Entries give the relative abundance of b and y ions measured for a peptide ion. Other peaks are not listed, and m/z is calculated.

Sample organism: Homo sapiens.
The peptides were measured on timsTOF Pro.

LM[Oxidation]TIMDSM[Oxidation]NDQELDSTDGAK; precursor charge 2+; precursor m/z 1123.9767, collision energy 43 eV
362.174 (999) <b3>
578.278 (669) <y6>
693.305 (653) <y7>
1063.490 (306) <y10>
1178.517 (250) <y11>

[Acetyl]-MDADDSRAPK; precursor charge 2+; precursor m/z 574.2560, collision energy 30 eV
244.166 (289) <y2>
289.085 (999) <b2>
360.122 (609) <b3>
558.336 (509) <y5>
673.363 (496) <y6>
788.390 (440) <y7>
859.427 (502) <y8>
974.454 (320) <y9>

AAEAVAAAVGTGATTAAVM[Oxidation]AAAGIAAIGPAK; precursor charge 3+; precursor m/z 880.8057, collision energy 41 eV
272.124 (882) <b3>
315.203 (592) <y3>
343.161 (876) <b4>
372.224 (567) <y4>
442.230 (765) <b5>
485.308 (364) <y5>
513.267 (321) <b6>
584.304 (796) <b7>
627.382 (752) <y7>
655.341 (506) <b8>
740.466 (999) <y8>
750.416 (506) <y17^2>
754.409 (820) <b9>
797.488 (598) <y9>
811.431 (148) <b10>
868.525 (672) <y10>
912.479 (407) <b11>
915.493 (271) <y21^2>
939.562 (278) <y11>
944.004 (401) <y22^2>
969.500 (333) <b12>
993.538 (943) <y23^2>
1010.599 (801) <y12>
1029.057 (765) <y24^2>
1040.537 (296) <b13>
1141.585 (308) <b14>
1157.635 (364) <y13>
1256.703 (401) <y14>

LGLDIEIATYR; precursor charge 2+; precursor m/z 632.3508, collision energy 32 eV
284.197 (304) <b3>
338.182 (211) <y2>
399.224 (832) <b4>
439.230 (135) <y3>
510.267 (603) <y4>
512.308 (172) <b5>
623.351 (419) <y5>
641.350 (295) <b6>
752.394 (999) <y6>
754.435 (76) <b7>
825.472 (150) <b8>
865.478 (137) <y7>
980.505 (350) <y8>
1093.589 (142) <y9>
1150.610 (106) <y10>

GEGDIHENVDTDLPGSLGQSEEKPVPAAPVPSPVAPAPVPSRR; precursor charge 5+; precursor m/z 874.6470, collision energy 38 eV
359.120 (151) <b4>
472.204 (273) <b5>
476.212 (689) <b9^2>
533.725 (481) <b10^2>
573.841 (999) <y11^2>
584.249 (510) <b11^2>
609.263 (86) <b6>
641.763 (326) <b12^2>
665.883 (534) <y13^2>
698.305 (265) <b13^2>
738.305 (236) <b7>
763.944 (453) <y15^2>
775.342 (481) <b15^2>
818.858 (249) <b16^2>
852.348 (400) <b8>
875.400 (298) <b17^2>
883.507 (322) <y18^2>
951.417 (224) <b9>
981.568 (236) <y20^2>
1066.444 (391) <b10>
1110.137 (192) <y22^2>
1167.491 (130) <b11>
1282.518 (188) <b12>
1395.602 (220) <b13>
1422.170 (253) <b28^2>

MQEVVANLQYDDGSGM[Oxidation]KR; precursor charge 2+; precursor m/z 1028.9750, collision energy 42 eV
260.106 (769) <b2>
389.149 (749) <b3>
488.217 (969) <b4>
587.286 (899) <b5>
651.324 (529) <y6>
658.323 (699) <b6>
772.366 (599) <b7>
885.450 (250) <b8>
1172.500 (999) <y10>
1399.627 (260) <y12>
1406.626 (659) <b12>

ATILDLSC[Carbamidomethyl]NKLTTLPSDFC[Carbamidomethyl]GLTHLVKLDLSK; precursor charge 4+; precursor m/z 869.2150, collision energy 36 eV
286.176 (379) <b3>
399.260 (532) <b4>
514.287 (297) <b5>
558.790 (338) <b10^2>
575.340 (215) <y5>
577.351 (351) <y10^2>
615.332 (293) <b11^2>
627.371 (262) <b6>
633.893 (535) <y11^2>
665.855 (348) <b12^2>
703.435 (177) <y6>
714.403 (198) <b7>
716.379 (133) <b13^2>
772.921 (167) <b14^2>
802.503 (293) <y7>
815.953 (389) <y14^2>
873.466 (351) <y15^2>
874.434 (188) <b8>
915.587 (273) <y8>
916.982 (75) <y16^2>
922.477 (545) <b17^2>
965.509 (999) <y17^2>
988.477 (143) <b9>
1052.646 (310) <y9>
1072.575 (232) <y19^2>
1123.099 (307) <y20^2>
1229.656 (164) <b11>

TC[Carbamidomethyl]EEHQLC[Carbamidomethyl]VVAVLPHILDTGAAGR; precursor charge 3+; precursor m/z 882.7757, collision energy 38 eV
262.086 (215) <b2>
391.128 (205) <b3>
431.236 (156) <y5>
505.773 (462) <y10^2>
520.171 (169) <b4>
529.705 (378) <b8^2>
532.284 (140) <y6>
554.299 (999) <y11^2>
579.239 (316) <b9^2>
610.841 (413) <y12^2>
628.774 (576) <b10^2>
647.311 (247) <y7>
657.230 (322) <b5>
660.375 (329) <y13^2>
664.292 (319) <b11^2>
695.894 (182) <y14^2>
713.826 (410) <b12^2>
745.428 (342) <y15^2>
760.395 (417) <y8>
770.368 (368) <b13^2>
785.288 (244) <b6>
873.479 (270) <y9>
874.977 (166) <y17^2>
887.424 (316) <b15^2>
898.372 (335) <b7>
931.519 (133) <y18^2>
943.966 (299) <b16^2>
995.549 (286) <y19^2>
1000.508 (277) <b17^2>
1010.538 (254) <y10>
1058.022 (566) <b18^2>
1058.403 (68) <b8>
1064.078 (358) <y20^2>
1107.591 (771) <y11>
1108.546 (88) <b19^2>
1128.599 (172) <y21^2>
1157.471 (378) <b9>
1208.093 (280) <b22^2>
1220.675 (81) <y12>
1256.540 (146) <b10>
1327.577 (182) <b11>
1426.645 (267) <b12>

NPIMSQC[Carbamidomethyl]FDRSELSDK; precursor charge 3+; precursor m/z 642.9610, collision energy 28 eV
325.187 (239) <b3>
548.767 (938) <y9^2>
591.298 (607) <y5>
736.328 (368) <y12^2>
801.848 (999) <y13^2>
858.390 (552) <y14^2>
906.916 (411) <y15^2>
1093.444 (441) <b9>
1096.527 (196) <y9>

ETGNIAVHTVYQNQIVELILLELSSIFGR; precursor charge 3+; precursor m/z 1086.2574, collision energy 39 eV
232.140 (542) <y2>
379.209 (551) <y3>
492.293 (376) <y4>
579.325 (999) <y5>
666.357 (474) <y6>
685.352 (367) <b7>
778.379 (363) <b14^2>
779.441 (218) <y7>
884.455 (542) <b16^2>
908.484 (389) <y8>
948.976 (278) <b17^2>
1005.518 (341) <b18^2>
1021.568 (632) <y9>
1062.060 (278) <b19^2>
1118.602 (346) <b20^2>
1134.652 (248) <y10>
1175.144 (248) <b21^2>
1185.590 (196) <b11>
1239.666 (316) <b22^2>
1296.208 (410) <b23^2>
1339.724 (367) <b24^2>
1513.316 (213) <b27^2>

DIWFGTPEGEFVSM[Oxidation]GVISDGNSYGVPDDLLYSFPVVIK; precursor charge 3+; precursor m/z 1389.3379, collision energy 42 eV
260.197 (677) <y2>
359.265 (221) <y3>
555.386 (597) <y5>
720.335 (791) <b6>
753.416 (422) <y13^2>
802.950 (650) <y14^2>
952.550 (362) <y8>
1143.070 (999) <y21^2>
1394.691 (302) <y26^2>

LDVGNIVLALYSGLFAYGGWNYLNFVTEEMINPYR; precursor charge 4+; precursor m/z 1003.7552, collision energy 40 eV
338.182 (999) <y2>
435.235 (601) <y3>
499.251 (544) <b5>
549.278 (993) <y4>
612.335 (171) <b6>
626.306 (619) <y10^2>
662.362 (493) <y5>
711.404 (436) <b7>
793.403 (506) <y6>
824.488 (266) <b8>
895.525 (424) <b9>
922.445 (392) <y7>
951.956 (601) <y15^2>
1008.609 (253) <b10>
1051.488 (474) <y8>
1152.535 (386) <y9>
1171.672 (57) <b11>
1183.549 (70) <y19^2>
1315.726 (405) <b13>